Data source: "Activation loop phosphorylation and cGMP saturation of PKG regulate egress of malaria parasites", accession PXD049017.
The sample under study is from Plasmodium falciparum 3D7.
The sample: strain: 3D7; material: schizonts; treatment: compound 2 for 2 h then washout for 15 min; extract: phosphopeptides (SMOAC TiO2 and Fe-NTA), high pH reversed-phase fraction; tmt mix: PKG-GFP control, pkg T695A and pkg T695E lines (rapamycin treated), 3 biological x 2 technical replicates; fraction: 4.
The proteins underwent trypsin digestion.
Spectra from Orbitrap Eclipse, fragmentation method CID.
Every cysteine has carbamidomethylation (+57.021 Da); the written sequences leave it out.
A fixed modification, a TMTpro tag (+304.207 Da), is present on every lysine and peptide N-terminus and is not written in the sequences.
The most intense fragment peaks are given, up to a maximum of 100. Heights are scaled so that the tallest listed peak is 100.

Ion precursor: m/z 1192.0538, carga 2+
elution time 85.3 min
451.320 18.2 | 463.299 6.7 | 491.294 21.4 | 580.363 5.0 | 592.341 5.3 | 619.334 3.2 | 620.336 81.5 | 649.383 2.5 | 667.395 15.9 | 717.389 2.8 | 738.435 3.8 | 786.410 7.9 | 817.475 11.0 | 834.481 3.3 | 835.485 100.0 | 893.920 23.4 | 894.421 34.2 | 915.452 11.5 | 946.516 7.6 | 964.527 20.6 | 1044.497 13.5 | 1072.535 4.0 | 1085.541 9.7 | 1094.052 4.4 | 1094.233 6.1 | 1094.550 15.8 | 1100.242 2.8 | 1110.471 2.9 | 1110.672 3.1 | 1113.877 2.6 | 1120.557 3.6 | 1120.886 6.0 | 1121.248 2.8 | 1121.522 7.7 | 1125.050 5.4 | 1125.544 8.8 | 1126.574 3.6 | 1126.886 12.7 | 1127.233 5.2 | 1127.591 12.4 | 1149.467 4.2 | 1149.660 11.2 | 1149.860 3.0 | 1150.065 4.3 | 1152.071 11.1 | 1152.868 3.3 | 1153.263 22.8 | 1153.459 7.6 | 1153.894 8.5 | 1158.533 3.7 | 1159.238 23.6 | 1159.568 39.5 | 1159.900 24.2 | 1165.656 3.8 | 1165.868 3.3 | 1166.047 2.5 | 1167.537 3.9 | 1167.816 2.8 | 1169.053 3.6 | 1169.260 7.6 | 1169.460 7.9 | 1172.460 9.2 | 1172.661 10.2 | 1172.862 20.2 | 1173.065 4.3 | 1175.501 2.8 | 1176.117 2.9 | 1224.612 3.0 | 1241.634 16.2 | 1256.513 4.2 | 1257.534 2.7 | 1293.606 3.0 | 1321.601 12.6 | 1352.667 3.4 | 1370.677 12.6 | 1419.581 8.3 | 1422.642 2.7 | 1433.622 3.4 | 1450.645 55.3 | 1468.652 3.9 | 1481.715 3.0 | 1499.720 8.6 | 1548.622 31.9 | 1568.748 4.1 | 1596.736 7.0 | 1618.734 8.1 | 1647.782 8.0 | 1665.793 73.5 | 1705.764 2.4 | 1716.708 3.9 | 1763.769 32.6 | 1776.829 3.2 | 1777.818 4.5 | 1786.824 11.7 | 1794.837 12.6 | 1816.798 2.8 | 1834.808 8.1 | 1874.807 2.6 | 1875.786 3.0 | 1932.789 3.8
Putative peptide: WEPS(ph)EENYEPASEK
How sure: confident, 99%
Elemental formula: C90[13C]14H154N19[15N]4O38P
Precursor mass error: +0.7 ppm
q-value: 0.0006
Protein match: Uncharacterized protein (PF3D7_0410900, Q9U0H9)
Location: 45-58
Species: Plasmodium falciparum
Measured neutral mass: 2382.093 Da
Order taken from the database: none
Assignments:
mz,ion
451.320,y(1)
580.363,y(2)
667.395,y(3)
738.435,y(4)
835.485,y(5)
964.527,y(6)
1127.591,y(7)
1241.634,y(8)
1370.677,y(9)
1499.720,y(10)
1763.769,y(12)
491.294,b(1)
620.336,b(2)
717.389,b(3)
1256.513,b(7)
1419.581,b(8)
1548.622,b(9)
1716.708,b(11)
1932.789,b(13)
649.383,y(3)-H2O
817.475,y(5)-H2O
946.516,y(6)-H2O
1224.612,y(8)-NH3
1352.667,y(9)-H2O
1481.715,y(10)-H2O
1568.748,y(11)-H3PO4
1665.793,y(12)-H3PO4
1794.837,y(13)-H3PO4
1874.807,y(13)-H2O
1875.786,y(13)-NH3
786.410,b(4)-H3PO4
915.452,b(5)-H3PO4
1044.497,b(6)-H3PO4
1158.533,b(7)-H3PO4
1321.601,b(8)-H3PO4
1450.645,b(9)-H3PO4
1618.734,b(11)-H3PO4
1705.764,b(12)-H3PO4
1834.808,b(13)-H3PO4
463.299,a(1)
592.341,a(2)